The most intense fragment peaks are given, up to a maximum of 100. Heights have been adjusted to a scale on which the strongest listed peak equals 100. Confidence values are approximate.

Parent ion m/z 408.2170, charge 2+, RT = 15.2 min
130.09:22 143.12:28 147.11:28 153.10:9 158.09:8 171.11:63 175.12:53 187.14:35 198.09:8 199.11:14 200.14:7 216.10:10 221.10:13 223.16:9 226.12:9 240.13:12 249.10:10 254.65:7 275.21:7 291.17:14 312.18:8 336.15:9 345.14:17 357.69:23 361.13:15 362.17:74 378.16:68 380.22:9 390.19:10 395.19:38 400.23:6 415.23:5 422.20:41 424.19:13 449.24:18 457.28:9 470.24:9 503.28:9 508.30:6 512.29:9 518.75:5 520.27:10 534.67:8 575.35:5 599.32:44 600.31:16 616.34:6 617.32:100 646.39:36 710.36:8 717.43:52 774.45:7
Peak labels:
mz,ion
617.32,y7+
171.11,a2+
147.11,y1+
357.69,y8++
130.09,y1-NH3+
449.24,y5+
199.11,b2+
291.17,y3+
216.10,int(ASG)
520.27,y6+
198.09,int(ASG-H2O)
Match: TPPASASGK - 0.99
Explained intensity: 29%; Cleavages seen: 6 of 8; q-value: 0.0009; Measured neutral mass: 814.419 Da; Order taken from the database: S5-A6, S7-G8

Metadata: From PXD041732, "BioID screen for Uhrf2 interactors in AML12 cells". organism=Mus musculus. Conditions of this sample: strain: AML12; material: hepatocyte cell line cells; genotype: doxycycline-inducible Uhrf2-BioID; treatment: doxycycline + MG-132; dose: doxycycline 10 ug/ml, MG-132 5 uM; medium: DMEM, 10% FBS, 1% penicillin/streptomycin, 50 uM biotin; extract: streptavidin pull-down of biotinylated proteins. Digestion was done with trypsin. Run on Q Exactive HF.